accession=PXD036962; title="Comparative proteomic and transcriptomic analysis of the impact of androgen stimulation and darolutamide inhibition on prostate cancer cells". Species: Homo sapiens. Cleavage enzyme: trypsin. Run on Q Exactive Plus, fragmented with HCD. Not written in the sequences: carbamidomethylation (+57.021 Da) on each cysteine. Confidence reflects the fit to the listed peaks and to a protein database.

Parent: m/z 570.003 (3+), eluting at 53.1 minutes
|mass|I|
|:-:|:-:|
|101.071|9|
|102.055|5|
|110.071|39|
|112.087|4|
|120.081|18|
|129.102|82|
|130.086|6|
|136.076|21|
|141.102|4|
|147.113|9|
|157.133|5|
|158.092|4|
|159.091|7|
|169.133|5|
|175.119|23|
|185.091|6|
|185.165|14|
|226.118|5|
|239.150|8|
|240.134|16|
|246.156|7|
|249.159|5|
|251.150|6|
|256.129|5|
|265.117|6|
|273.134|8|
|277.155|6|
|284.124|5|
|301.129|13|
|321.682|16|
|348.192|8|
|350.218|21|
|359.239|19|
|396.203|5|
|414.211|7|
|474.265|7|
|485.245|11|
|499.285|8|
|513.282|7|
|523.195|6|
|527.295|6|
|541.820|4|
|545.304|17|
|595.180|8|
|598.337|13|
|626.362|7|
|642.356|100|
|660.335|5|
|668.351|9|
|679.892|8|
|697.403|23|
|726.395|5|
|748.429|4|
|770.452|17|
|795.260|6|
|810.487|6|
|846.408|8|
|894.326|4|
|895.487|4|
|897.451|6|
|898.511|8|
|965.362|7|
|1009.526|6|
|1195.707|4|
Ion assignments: y1 +R at 175.12; y2 +A at 246.16; y3 +L at 359.24; y4 +D at 474.27; y5 +A at 545.30; y6 +P at 642.36; y6^2 at 321.68; y7 +K at 770.45; y8 +Q at 898.51; y10^2 +AI at 541.82; y11 +L at 1195.71; y12^2 +Y at 679.89; y13^2 +H at 748.43; y13^3 at 499.29; b3 +VLH at 350.22; b4 +Y at 513.28; b5 +L at 626.36; b6 +A at 697.40; b7 +I at 810.49; y1-NH3 at 158.09; y5-H2O at 527.30; a2 at 185.17; internal YL-CO at 249.16; internal LH at 251.15; internal HY-CO at 273.13; internal YL at 277.16; internal PAD at 284.12; internal HY at 301.13; internal YLA at 348.19; internal LHY at 414.21; Q immonium at 101.07; H immonium at 110.07; R-NH3 immonium at 112.09; Y immonium at 136.08
Putative peptide: VLHYLAIQKPADLAR (99%)
Modifications: none; Calculated monoisotopic mass: 1706.9832 Da; Intensity explained: 61%; Backbone bonds with an ion: 13 of 14; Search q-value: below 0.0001; Taxon: Homo sapiens; Measured neutral mass: 1706.987 Da